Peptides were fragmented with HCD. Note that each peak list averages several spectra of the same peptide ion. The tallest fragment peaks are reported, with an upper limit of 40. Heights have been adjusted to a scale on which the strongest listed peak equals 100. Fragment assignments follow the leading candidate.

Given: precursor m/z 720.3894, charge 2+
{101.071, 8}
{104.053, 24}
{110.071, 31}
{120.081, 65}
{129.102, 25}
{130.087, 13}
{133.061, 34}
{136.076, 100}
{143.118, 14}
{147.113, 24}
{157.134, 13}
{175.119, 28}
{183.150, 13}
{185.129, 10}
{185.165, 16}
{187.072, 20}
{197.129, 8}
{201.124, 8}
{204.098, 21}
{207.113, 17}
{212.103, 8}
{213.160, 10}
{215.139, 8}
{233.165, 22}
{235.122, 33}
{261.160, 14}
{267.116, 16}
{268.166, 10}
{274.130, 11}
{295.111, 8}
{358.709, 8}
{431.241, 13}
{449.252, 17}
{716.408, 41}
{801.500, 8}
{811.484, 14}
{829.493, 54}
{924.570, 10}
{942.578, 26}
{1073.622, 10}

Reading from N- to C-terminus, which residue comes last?
It is asparagine (N).

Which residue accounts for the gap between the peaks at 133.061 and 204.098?
Peak-to-peak difference 71.037; matches alanine (A), residue mass 71.037.

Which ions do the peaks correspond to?
y1 133.061
y2 204.098
b2 235.122
b4 449.252
b7 716.408
b7++ 358.709
b8 829.493
b9 942.578
b10 1073.622
y2-NH3 187.072
b4-H2O 431.241
b8-H2O 811.484
b9-H2O 924.570
a8 801.500
internal TI-H2O 197.129
internal TI 215.139
internal MY-CO 267.116
internal PIG 268.166
internal MY 295.111
immonium M 104.053
immonium H 110.071
immonium Y 136.076

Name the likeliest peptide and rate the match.
1. HPTIPIGLLMYAN | secure

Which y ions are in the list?
y1 and y2.